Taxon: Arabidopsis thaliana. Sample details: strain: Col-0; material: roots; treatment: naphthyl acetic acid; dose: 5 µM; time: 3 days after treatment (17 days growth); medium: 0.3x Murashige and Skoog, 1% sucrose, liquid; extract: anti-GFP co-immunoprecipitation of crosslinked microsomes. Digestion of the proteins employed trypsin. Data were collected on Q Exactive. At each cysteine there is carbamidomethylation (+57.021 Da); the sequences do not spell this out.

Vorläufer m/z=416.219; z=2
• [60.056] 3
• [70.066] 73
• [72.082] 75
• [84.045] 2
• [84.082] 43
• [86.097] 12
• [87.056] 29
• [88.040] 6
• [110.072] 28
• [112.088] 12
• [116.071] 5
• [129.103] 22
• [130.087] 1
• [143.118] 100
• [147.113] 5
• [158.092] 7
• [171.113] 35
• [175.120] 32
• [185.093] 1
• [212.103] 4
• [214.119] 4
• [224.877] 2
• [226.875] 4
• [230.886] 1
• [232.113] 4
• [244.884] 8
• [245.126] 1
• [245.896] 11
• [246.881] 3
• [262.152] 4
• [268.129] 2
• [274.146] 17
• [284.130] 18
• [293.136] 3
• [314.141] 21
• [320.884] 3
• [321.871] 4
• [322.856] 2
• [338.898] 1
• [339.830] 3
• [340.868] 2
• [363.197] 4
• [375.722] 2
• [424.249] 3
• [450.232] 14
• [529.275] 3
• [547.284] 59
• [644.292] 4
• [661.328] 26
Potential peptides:
1. AVNPSTSR	0.99
Calculated mass: 830.4246 Da; Intensity explained: 69%; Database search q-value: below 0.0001
Annotated peaks: [(175.12, "y1"), (262.15, "y2"), (363.20, "y3"), (450.23, "y4"), (547.28, "y5"), (274.15, "y5²⁺"), (661.33, "y6"), (171.11, "b2"), (158.09, "y1-NH3"), (245.13, "y2-NH3"), (529.28, "y5-H2O"), (268.13, "b3-NH3"), (143.12, "a2"), (185.09, "internal PS"), (212.10, "internal NP"), (214.12, "internal VN"), (70.07, "imm. P"), (72.08, "imm. V"), (87.06, "imm. N"), (112.09, "imm. R-NH3")]